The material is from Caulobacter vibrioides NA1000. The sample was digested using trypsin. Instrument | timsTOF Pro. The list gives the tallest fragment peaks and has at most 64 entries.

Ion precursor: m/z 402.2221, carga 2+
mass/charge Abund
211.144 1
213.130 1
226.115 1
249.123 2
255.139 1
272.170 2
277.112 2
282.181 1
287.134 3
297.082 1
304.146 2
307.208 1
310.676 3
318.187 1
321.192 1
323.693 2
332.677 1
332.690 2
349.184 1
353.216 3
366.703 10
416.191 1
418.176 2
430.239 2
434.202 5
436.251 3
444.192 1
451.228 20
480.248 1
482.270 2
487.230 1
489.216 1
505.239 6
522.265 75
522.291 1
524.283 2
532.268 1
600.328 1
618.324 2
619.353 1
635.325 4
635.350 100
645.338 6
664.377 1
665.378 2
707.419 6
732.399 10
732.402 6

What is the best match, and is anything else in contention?
APLAFER
Reliability: 99%

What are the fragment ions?
| m/z | ion |
|---|---|
| 211.144 | internal-PL |
| 282.181 | b3 |
| 287.134 | y2-NH3 |
| 353.216 | b4 |
| 366.703 | y6^2+ |
| 434.202 | y3-NH3 |
| 451.228 | y3 |
| 482.270 | b5-H2O |
| 505.239 | y4-NH3 |
| 522.265 | y4 |
| 618.324 | y5-NH3 |
| 635.350 | y5 |
| 732.402 | y6 |

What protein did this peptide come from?
Acetylornithine aminotransferase 2 (argD2, Q9A652), residues 21 to 27.

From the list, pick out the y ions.
y3, y4, y5 and y6.